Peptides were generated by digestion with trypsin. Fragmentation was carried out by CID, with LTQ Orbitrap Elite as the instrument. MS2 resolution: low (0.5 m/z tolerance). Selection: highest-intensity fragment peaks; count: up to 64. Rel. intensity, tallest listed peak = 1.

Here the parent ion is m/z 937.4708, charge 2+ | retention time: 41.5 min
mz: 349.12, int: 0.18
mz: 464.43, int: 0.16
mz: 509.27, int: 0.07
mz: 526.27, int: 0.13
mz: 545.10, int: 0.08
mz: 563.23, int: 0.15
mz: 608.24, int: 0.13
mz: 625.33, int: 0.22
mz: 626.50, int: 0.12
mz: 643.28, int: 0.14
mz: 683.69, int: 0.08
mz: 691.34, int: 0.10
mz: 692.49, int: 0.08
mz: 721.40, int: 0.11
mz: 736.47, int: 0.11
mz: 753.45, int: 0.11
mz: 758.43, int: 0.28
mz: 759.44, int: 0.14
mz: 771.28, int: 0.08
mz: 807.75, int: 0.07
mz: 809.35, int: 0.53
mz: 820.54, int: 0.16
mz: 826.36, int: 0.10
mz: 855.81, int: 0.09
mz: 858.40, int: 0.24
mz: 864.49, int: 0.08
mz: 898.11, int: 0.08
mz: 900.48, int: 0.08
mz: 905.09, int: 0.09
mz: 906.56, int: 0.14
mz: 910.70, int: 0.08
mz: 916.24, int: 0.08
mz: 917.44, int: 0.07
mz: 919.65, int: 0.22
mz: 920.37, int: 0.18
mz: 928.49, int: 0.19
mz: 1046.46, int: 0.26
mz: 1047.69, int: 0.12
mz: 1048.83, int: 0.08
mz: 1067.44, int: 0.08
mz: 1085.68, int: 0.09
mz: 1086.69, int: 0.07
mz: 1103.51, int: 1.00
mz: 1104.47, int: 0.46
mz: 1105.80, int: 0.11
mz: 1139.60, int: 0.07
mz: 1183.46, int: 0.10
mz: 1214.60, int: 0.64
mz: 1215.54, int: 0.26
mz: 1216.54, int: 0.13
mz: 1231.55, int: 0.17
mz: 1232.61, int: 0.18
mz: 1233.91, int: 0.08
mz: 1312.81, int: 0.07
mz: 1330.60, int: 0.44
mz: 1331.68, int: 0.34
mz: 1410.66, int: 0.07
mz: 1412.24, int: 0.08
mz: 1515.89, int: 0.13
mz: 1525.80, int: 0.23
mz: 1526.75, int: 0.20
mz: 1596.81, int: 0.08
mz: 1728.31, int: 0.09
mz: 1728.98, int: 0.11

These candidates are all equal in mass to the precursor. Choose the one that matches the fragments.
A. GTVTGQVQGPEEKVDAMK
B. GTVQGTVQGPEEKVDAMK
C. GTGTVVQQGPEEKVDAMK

(A)
Number of matched b and y ions: 21 for A, 19 for B and 17 for C.

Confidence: high
Assigned peaks: {"349.12": "y3", "526.27": "b6-18", "545.10": "y5-18", "563.23": "y5", "625.33": "b7-18", "626.50": "b7-18 13C", "643.28": "b7", "691.34": "y6", "753.45": "b8-18", "758.43": "y14^2", "771.28": "b8", "809.35": "y15^2", "820.54": "y7", "858.40": "y16^2", "864.49": "b17^2", "928.49": "precursor-18^2", "1046.46": "y9", "1103.51": "y10", "1104.47": "y10 13C", "1183.46": "b12", "1214.60": "y11-17", "1215.54": "y11-17 13C", "1231.55": "y11", "1330.60": "y12", "1331.68": "y12 13C", "1410.66": "b14", "1525.80": "b15", "1526.75": "b15 13C", "1596.81": "b16"}